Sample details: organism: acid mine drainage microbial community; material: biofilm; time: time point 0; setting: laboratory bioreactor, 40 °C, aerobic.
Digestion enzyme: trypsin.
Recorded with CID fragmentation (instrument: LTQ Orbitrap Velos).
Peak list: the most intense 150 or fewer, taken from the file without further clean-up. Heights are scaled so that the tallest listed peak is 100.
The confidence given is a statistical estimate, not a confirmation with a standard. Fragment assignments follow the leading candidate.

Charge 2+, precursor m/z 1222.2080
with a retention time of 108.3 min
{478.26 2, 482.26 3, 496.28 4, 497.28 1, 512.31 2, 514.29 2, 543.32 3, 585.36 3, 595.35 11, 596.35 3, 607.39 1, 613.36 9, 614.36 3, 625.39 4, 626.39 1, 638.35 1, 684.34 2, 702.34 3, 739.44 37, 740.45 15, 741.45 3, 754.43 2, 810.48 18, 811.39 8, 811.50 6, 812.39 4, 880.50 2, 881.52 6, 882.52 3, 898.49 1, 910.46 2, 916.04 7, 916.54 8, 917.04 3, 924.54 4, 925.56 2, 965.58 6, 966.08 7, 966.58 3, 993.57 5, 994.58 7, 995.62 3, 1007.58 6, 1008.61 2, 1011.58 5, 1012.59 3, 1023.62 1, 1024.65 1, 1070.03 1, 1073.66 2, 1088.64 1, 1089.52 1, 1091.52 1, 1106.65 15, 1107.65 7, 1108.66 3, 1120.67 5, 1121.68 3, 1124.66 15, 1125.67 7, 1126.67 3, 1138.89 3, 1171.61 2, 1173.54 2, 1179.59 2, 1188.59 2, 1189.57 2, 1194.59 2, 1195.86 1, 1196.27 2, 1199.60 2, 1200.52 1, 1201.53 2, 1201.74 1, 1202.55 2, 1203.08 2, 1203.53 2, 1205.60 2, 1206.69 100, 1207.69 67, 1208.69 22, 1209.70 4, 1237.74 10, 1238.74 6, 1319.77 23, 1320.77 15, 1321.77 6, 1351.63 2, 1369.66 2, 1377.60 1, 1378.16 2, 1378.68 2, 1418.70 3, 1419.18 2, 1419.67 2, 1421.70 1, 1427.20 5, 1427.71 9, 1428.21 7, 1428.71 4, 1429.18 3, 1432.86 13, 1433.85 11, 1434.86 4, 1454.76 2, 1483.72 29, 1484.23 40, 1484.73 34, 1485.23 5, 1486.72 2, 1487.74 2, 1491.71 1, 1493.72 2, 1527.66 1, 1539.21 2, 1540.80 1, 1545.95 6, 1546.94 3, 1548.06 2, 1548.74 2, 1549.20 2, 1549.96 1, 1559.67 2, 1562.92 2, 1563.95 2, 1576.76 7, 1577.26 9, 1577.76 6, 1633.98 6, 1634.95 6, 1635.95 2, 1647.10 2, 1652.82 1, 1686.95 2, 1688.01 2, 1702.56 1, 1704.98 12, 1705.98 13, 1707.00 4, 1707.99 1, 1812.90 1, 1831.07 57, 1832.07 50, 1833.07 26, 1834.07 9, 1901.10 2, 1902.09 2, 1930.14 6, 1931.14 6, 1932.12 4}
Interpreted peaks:
- y12, 1206.69
- y12 isotope, 1207.69
- y18, 1831.07
- y18 isotope, 1832.07
- y7, 739.44
- y18 2nd isotope, 1833.07
- y13, 1319.77
- y12 2nd isotope, 1208.69
- y8, 810.48
- y7 isotope, 740.45
- y13 isotope, 1320.77
- b11-H2O, 1106.65
- b11, 1124.66
- b17 isotope, 1705.98
- y14, 1432.86
- b17, 1704.98
- b6-H2O, 595.35
- y14 isotope, 1433.85
- b12, 1237.74
- b6, 613.36
- y18 3rd isotope, 1834.07
- y18^2+ isotope, 916.54
- y18^2+, 916.04
- b11 isotope, 1125.67
- b11-H2O isotope, 1107.65
- y19^2+ isotope, 966.08
- y19 isotope, 1931.14
- b12 isotope, 1238.74
- y13 2nd isotope, 1321.77
- y19^2+, 965.58
- y15, 1545.95
- y19, 1930.14
- y9, 881.52
- y22-NH3^2+, 1120.67
- b10-H2O, 993.57
- b10, 1011.58
- int PSTLLL, 625.39
- b17 2nd isotope, 1707.00
- y14 2nd isotope, 1434.86
- b5-H2O, 496.28
- y12 3rd isotope, 1209.70
- y7 2nd isotope, 741.45
- y5, 543.32
- y19^2+ 2nd isotope, 966.58
- b6-H2O isotope, 596.35
- b11-H2O 2nd isotope, 1108.66
- y15 isotope, 1546.94
- y18^2+ 2nd isotope, 917.04
- y9 isotope, 882.52
- a6, 585.36
- b11 2nd isotope, 1126.67
- b6 isotope, 614.36
- b10 isotope, 1012.59
- b15, 1562.92
- int PSTLL, 512.31
- b19, 1901.10
- b17-H2O, 1686.95
- b19 isotope, 1902.09
- b5, 514.29
- b9-H2O, 880.50
- int PSTLLL isotope, 626.39
- b5-H2O isotope, 497.28
- b9, 898.49
Call: EGITIVPSTLLLPDLAAPVGPLTR (prob. 90%)
Modified residues: none
Elemental formula: C112H191N27O33
Theoretical neutral mass: 2442.4098 Da
Precursor error: -3.4 ppm
Intensity explained: 69%
Cleavages seen: 10 of 23
Observed mass: 2442.401 Da
Order taken from the database: E1-I5, P7-T9, P13-L15, P18-V19, G20-R24